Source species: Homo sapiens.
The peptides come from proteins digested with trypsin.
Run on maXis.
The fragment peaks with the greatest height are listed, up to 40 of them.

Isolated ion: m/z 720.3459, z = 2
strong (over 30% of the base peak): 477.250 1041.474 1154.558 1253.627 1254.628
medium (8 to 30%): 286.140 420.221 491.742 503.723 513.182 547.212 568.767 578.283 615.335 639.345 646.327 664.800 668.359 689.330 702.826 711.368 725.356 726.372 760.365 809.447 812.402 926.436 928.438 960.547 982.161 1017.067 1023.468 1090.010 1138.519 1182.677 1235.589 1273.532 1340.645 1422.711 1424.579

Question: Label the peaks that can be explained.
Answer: [(1041.474, "y10"), (1154.558, "y11"), (1254.628, "y12 13C"), (1253.627, "y12"), (477.250, "y5"), (812.402, "y8"), (926.436, "y9"), (286.140, "b3"), (420.221, "y4"), (725.356, "y7"), (1023.468, "y10-H2O"), (1235.589, "y12-H2O"), (568.767, "y11-H2O²⁺")]

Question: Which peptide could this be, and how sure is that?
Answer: GEVLDNSFTGGICK
ID confidence: 99%
Also possible: n/a